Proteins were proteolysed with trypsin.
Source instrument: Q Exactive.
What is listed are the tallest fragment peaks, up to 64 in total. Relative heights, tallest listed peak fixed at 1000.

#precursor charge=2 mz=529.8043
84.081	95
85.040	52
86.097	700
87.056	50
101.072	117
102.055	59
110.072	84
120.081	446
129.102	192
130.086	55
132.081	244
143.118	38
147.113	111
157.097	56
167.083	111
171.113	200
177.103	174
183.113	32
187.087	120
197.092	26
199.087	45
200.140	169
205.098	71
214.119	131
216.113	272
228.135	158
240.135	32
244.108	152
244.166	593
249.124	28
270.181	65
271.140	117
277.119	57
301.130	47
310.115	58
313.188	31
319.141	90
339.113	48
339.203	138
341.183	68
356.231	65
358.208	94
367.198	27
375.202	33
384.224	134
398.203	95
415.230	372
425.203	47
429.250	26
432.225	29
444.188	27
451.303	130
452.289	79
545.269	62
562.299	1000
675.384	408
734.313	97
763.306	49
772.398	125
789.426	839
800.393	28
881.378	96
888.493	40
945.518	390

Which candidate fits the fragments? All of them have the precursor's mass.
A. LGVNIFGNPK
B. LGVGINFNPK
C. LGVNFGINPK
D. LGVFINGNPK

Final answer: A, LGVNIFGNPK.

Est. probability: 99%
Fragment assignments: 147.113 y1 | 244.166 y2 | 358.208 y3 | 415.230 y4 | 562.299 y5 | 675.384 y6 | 789.426 y7 | 888.493 y8 | 945.518 y9 | 171.113 b2 | 270.181 b3 | 384.224 b4 | 129.102 y1-H2O | 130.086 y1-NH3 | 341.183 y3-NH3 | 398.203 y4-NH3 | 545.269 y5-NH3 | 772.398 y7-NH3 | 367.198 b4-NH3 | 143.118 a2 | 356.231 a4 | 157.097 GV internal | 177.103 FG-CO internal | 200.140 NI-CO internal | 205.098 FG internal | 214.119 VN internal | 228.135 NI internal | 271.140 GVN internal | 319.141 FGN internal | 375.202 NIF internal | 432.225 NIFG internal | 84.081 immonium K-NH3 | 86.097 immonium L/I | 87.056 immonium N | 120.081 immonium F